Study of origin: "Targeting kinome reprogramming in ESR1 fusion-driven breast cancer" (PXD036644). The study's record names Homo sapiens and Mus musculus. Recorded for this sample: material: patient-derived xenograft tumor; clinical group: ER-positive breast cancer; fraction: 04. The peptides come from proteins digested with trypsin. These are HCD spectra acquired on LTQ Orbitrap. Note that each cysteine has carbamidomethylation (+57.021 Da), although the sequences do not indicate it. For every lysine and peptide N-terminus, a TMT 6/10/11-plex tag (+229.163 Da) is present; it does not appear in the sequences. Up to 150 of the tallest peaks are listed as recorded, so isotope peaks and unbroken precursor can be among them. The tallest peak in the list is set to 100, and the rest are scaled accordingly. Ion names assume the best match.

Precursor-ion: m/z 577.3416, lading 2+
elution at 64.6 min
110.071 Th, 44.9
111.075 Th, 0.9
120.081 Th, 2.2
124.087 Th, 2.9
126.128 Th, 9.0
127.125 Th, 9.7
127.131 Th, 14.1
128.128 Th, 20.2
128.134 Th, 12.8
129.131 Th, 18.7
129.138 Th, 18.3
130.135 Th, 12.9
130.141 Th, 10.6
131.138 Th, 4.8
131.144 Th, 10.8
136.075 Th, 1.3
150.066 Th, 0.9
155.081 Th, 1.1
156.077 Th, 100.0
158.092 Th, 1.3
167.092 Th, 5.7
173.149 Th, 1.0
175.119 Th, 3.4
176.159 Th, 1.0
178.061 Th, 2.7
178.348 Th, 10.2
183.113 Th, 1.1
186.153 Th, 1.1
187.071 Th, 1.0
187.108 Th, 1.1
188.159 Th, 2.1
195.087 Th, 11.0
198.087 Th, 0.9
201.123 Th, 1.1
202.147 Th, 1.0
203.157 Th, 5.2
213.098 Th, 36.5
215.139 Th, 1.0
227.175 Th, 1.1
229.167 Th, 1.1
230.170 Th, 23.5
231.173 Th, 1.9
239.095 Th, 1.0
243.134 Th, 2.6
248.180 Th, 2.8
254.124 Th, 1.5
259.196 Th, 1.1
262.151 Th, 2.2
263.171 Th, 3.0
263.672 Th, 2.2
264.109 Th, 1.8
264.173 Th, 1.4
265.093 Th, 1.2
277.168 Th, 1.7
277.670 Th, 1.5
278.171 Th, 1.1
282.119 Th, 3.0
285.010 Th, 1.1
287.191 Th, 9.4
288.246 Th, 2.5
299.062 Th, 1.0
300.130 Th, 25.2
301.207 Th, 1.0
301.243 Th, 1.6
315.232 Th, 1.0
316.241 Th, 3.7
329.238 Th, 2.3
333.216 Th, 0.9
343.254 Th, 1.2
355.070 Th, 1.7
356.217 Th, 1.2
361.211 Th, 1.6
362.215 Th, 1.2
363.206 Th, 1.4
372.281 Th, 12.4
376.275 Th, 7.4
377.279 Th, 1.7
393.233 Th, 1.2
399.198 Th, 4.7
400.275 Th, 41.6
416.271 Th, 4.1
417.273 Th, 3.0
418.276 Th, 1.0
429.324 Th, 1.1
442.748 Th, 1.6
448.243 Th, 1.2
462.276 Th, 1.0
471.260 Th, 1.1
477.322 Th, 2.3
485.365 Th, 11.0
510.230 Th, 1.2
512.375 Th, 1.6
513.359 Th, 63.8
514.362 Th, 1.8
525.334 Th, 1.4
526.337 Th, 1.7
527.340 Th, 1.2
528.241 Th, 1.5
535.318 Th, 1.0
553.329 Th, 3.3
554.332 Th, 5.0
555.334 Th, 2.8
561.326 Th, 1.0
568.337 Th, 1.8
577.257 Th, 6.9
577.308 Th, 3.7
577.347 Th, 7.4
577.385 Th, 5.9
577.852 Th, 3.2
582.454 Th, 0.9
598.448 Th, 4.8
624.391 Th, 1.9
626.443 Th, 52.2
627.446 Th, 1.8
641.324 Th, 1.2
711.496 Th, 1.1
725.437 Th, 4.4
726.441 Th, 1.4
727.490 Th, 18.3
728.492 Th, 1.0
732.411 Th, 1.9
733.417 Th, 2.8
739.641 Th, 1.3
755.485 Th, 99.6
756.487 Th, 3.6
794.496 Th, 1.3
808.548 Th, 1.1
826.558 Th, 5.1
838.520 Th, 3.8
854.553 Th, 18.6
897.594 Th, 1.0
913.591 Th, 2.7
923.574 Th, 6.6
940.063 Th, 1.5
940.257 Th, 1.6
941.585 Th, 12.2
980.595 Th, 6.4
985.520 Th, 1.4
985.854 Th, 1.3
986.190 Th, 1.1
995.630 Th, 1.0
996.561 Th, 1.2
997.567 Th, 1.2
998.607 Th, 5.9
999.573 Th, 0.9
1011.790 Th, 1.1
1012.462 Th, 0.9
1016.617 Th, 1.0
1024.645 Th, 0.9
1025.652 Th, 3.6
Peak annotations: 156.08 = y1 +H; 213.10 = y2 +G; 300.13 = y3 +S; 399.20 = y4 +V; 528.24 = y5 +E; 641.32 = y6 +L; 287.19 = b1 +G; 400.28 = b2 +L; 513.36 = b3 +I; 626.44 = b4 +L; 755.49 = b5 +E; 854.55 = b6 +V; 941.59 = b7 +S; 998.61 = b8 +G; 195.09 = y2-H2O; 282.12 = y3-H2O; 510.23 = y5-H2O; 923.57 = b7-H2O; 980.60 = b8-H2O; 259.20 = a1; 372.28 = a2; 485.37 = a3; 598.45 = a4; 727.49 = a5; 826.56 = a6; 913.59 = a7; 568.34 = parent-H2O^2; 187.11 = internal VS; 215.14 = internal LE-CO; 227.18 = internal LI; 243.13 = internal LE; 356.22 = internal ILE; 110.07 = Imm-H; 230.17 = intact tag; 126.13 = reporter; 127.13 = reporter; 127.13 = reporter; 128.13 = reporter; 128.13 = reporter; 129.13 = reporter; 129.14 = reporter; 130.14 = reporter; 130.14 = reporter; 131.14 = reporter; 131.14 = reporter; 111.08 = Imm-H 13C; 231.17 = intact tag 13C; 514.36 = b3 13C; 627.45 = b4 13C; 728.49 = a5 13C; 756.49 = b5 13C
Top candidate: GLILEVSGH, very strong, 99%
Modified residues: only the fixed ones
Calculated mass: 1152.6706 Da
Mass error: -1.7 ppm
Explained intensity: 79%
Backbone bonds with an ion: 8 of 8
Specificity: one end was not made by the enzyme